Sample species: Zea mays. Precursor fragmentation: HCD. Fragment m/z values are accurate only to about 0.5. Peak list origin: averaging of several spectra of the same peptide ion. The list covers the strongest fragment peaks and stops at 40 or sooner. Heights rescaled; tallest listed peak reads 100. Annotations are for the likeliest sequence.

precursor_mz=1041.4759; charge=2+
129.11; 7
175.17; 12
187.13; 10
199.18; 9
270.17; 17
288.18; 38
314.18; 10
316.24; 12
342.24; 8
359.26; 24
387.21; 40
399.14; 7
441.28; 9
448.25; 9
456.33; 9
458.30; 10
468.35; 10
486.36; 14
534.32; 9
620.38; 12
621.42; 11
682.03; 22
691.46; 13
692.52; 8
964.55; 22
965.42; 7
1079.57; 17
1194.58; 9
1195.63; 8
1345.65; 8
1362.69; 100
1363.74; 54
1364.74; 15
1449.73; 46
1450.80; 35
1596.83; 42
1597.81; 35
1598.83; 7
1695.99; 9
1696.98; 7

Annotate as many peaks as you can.
y1 +R at 175.17, y4 +SAD at 448.25, y6 +TA at 620.38, y7 +A at 691.46, y9 +C[+57.0215]L at 964.55, y10 +D at 1079.57, y11 +D at 1194.58, y13 +PA at 1362.69, y13^2 at 682.03, y14 +S at 1449.73, y15 +F at 1596.83, y16 +V at 1695.99, b3 +ATD at 288.18, b4 +V at 387.21, b5 +V at 486.36, y13-NH3 at 1345.65, b3-H2O at 270.17, b5-H2O at 468.35, a4 at 359.26, a5 at 458.30, y9 M+1 at 965.42, y11 M+1 at 1195.63, y13 M+1 at 1363.74, y14 M+1 at 1450.80, y15 M+1 at 1597.81, y16 M+1 at 1696.98

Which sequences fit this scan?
{"ATDVVFSPADDC[+57.0215]LATASADR": 0.99}

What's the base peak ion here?
m/z: 1362.69 | Ion: y13 | Description: the last 13 residues (PADDCLATASADR), charge 1+

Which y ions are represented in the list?
y1, y4, y6, y7, y9, y10, y11, y13, y14, y15 and y16.